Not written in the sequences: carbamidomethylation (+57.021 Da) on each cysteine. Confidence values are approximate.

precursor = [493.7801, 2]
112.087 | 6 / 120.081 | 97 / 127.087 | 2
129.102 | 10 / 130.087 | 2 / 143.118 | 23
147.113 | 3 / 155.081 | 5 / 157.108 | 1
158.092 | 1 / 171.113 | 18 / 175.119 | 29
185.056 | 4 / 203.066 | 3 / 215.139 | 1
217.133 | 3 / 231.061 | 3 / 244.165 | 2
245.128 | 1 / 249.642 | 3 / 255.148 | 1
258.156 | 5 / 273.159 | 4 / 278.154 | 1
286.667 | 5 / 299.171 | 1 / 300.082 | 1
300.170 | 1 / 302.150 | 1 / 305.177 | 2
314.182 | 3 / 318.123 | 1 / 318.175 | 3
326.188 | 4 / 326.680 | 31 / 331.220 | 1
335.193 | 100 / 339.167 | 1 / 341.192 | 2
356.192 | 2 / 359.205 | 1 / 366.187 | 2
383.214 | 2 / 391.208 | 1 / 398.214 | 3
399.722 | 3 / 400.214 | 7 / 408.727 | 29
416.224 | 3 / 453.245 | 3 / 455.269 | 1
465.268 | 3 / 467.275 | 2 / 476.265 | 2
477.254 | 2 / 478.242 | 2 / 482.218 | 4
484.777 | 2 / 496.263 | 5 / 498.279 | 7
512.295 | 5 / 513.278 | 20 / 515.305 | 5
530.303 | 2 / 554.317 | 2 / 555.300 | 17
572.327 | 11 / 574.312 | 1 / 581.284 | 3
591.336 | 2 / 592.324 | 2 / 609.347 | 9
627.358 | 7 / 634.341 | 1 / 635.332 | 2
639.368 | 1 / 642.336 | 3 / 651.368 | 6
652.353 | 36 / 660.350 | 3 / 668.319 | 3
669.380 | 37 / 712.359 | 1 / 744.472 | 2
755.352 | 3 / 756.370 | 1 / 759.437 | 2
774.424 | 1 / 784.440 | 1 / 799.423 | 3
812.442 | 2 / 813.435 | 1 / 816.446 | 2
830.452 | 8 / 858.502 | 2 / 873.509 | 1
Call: GLFPGPSRR 99%
Chemical formula: C44H71N15O11
Calculated monoisotopic mass: 985.5457 Da
Precursor error: -0.1 ppm
Share of listed intensity explained: 76%
Bond coverage: 7 of 8
Precursor neutral mass: 985.546 Da
Stretches of unproven order: P6-S7
Assignments:
335.19,y6++
120.08,imm F
669.38,y6
652.35,y6-NH3
326.68,y6-NH3++
175.12,y1
408.73,y7++
143.12,a2
171.11,b2
555.30,y5-NH3
572.33,y5
400.21,y7-NH3++
498.28,y4-NH3
112.09,imm R-NH3
651.37,y6-H2O
258.16,y4++
155.08,internal-PG
286.67,y5++
515.31,y4
326.19,y6-H2O++
799.42,y7-NH3
217.13,internal-FP-CO
398.21,b8-NH3++
399.72,y7-H2O++
249.64,y4-NH3++
465.27,y8++
812.44,b8
816.45,y7
484.78,precursor-H2O++
554.32,y5-H2O
127.09,internal-PG-CO
341.19,internal-PSR
245.13,internal-FP
300.17,b3-H2O
302.15,internal-FPG
158.09,y1-NH3
157.11,y1-H2O
278.15,y5-NH3++
339.17,internal-PGPS
331.22,y2

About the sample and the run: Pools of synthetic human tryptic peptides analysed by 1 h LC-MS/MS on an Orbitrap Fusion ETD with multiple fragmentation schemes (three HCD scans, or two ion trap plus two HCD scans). Recorded for this sample: run type: standard. Peptides were fragmented with HCD. Origin: chemical peptide synthesis.